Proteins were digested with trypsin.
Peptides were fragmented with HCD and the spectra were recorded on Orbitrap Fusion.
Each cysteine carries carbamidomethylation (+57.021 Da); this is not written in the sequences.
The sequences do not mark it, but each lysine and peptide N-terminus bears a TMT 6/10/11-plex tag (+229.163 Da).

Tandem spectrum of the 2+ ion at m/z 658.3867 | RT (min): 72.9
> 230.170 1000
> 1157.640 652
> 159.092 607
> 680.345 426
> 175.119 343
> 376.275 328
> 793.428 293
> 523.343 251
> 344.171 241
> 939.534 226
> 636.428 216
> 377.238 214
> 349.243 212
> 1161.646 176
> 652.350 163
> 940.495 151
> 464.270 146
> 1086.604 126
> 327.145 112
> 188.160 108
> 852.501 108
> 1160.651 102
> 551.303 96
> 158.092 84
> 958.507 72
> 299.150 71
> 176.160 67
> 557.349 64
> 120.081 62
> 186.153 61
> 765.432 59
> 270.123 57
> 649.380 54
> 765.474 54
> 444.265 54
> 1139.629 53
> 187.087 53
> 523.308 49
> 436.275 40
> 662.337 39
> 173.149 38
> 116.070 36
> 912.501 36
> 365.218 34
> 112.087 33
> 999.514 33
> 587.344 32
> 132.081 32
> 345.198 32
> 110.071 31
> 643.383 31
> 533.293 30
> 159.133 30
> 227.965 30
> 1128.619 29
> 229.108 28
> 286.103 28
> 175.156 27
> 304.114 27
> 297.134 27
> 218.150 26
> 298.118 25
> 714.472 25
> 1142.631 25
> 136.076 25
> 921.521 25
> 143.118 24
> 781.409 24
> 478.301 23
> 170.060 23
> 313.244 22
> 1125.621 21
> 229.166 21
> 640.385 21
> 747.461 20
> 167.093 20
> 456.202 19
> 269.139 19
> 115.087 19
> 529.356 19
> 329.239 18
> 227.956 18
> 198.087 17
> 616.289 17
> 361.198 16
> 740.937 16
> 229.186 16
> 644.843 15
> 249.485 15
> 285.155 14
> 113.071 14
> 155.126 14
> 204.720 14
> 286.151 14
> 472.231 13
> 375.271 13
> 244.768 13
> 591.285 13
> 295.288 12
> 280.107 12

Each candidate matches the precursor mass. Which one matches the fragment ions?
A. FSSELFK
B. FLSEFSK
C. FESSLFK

Answer: A (FSSELFK). Matches (b and y ions) = 12 for A, 4 for B and 8 for C.

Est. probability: 0.99
Peaks accounted for:
120.081,imm(F)
230.170,whole tag
286.103,SSE-H2O internal
304.114,SSE internal
349.243,a1
376.275,y1
377.238,b1
436.275,a2
464.270,b2
523.308,a3
523.343,y2
533.293,b3-H2O
551.303,b3
636.428,y3
649.380,precursor-H2O++
652.350,a4
662.337,b4-H2O
680.345,b4
747.461,y4-H2O
765.432,a5
765.474,y4
793.428,b5
852.501,y5
912.501,a6
921.521,y6-H2O
939.534,y6
940.495,b6